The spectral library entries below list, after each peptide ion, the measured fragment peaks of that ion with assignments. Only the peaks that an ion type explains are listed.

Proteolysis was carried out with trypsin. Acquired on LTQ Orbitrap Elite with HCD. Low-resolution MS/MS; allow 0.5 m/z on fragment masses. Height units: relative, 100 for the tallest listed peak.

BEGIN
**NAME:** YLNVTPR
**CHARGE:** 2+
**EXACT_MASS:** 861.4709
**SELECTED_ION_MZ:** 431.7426
586.41 ... 100 y5
249.19 ... 68 a2
587.35 ... 24 y5 M+1
699.47 ... 19 y6
472.34 ... 18 y4
373.26 ... 16 y3 or b3-H2O
277.16 ... 12 b2
255.20 ... 11 y2-NH3
569.34 ... 9 y5-NH3
272.23 ... 9 y2
391.26 ... 6 b3
700.44 ... 5 y6 M+1
175.13 ... 5 y1
356.21 ... 3 y3-NH3
682.43 ... 3 y6-NH3
355.34 ... 3 y3-H2O
568.34 ... 2 y5-H2O
574.28 ... 2 b5-NH3
570.37 ... 2 y5-NH3 M+1
END
Chance of being right: 0.99

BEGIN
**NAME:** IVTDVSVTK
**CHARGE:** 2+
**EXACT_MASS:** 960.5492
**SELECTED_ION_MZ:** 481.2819
749.44 ... 100 y7
185.16 ... 86 a2
750.41 ... 36 y7 M+1
213.15 ... 27 b2
848.53 ... 18 y8
533.35 ... 16 y5
648.40 ... 11 y6
248.23 ... 11 y2
434.25 ... 10 y4
472.47 ... 9 parent-H2O++
849.51 ... 8 y8 M+1
129.09 ... 4 y1-H2O
347.24 ... 4 y3
147.09 ... 4 y1
830.45 ... 4 y8-H2O
649.39 ... 4 y6 M+1
534.37 ... 3 y5 M+1
731.44 ... 3 y7-H2O
435.25 ... 2 y4 M+1
END
Chance of being right: 0.99

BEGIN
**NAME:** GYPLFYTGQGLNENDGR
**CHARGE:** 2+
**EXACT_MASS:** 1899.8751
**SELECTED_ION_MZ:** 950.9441
1323.72 ... 100 y12
1160.57 ... 84 y11
1059.55 ... 76 y10
1470.77 ... 59 y13
841.22 ... 49 y15++
874.44 ... 47 y8
1324.69 ... 38 y12 M+1
1161.58 ... 34 y11 M+1
232.14 ... 34 y2
318.19 ... 33 b3
1471.76 ... 28 y13 M+1
1060.55 ... 25 y10 M+1
704.40 ... 21 y6
550.36 ... 20 a5
875.48 ... 18 y8 M+1
578.28 ... 16 b5
1002.47 ... 15 y9
193.08 ... 15 a2
741.48 ... 14 b6
431.26 ... 12 b4
713.40 ... 12 a6
1306.67 ... 11 y12-NH3
1143.58 ... 11 y11-NH3
817.48 ... 11 y7
1042.55 ... 10 y10-NH3
461.20 ... 9 y4
1583.80 ... 9 y14
590.27 ... 8 y5
579.25 ... 7 b5 M+1
985.53 ... 7 y9-NH3
705.33 ... 7 y6 M+1
1680.94 ... 6 y15
1584.74 ... 6 y14 M+1
662.45 ... 6 y12++
221.10 ... 6 b2
521.32 ... 6 y10-H2O++
1681.78 ... 6 y15 M+1
END
Chance of being right: 0.99